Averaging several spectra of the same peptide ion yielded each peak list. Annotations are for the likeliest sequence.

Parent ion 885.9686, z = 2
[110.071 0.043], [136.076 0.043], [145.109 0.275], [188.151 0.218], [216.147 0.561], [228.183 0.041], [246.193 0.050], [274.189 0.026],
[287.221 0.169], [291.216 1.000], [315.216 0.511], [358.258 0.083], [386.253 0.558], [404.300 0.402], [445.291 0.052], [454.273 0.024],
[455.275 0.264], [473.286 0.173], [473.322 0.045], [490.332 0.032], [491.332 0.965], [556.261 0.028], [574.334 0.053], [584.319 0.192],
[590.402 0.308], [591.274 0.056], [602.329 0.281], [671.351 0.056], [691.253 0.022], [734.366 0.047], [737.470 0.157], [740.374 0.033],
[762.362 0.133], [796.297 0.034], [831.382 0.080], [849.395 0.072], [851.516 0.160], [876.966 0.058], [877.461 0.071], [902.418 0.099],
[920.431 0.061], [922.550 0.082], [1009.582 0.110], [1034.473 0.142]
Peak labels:
ion	m/z
y1 +K[iTRAQ4plex]	291.216
y2 +I	404.300
y3 +S	491.332
y4 +V	590.402
y5 +F	737.470
y6 +N	851.516
y7 +A	922.550
y8 +S	1009.582
b1 +[iTRAQ4plex]-A	216.147
b2 +V	315.216
b3 +A	386.253
b4 +S	473.286
b5 +E	602.329
b6 +C[Carbamidomethyl]	762.362
b7 +S	849.395
b8 +A	920.431
b9 +N	1034.473
y1-NH3	274.189
y3-H2O	473.322
b4-H2O	455.275
b5-H2O	584.319
b7-H2O	831.382
b8-H2O	902.418
a1	188.151
a2	287.221
a3	358.258
a4	445.291
a5	574.334
a6	734.366
parent-H2O++	876.966
parent-NH3++	877.461
tag ion	145.109
Leading candidate: [iTRAQ4plex]-AVASEC[Carbamidomethyl]SANFVSIK[iTRAQ4plex]
Reliability: 0.99
Modified residues: an iTRAQ 4-plex tag on the N-terminus, carbamidomethylation on C6 and an iTRAQ 4-plex tag on K14; Formula: C71[13C]6H127N19[15N]2O24S; Matched intensity: 94%; Bonds covered: 13 of 13; Order not fixed by the main ion series: none

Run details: The specimen is from Plasmodium falciparum. Fragmented using HCD.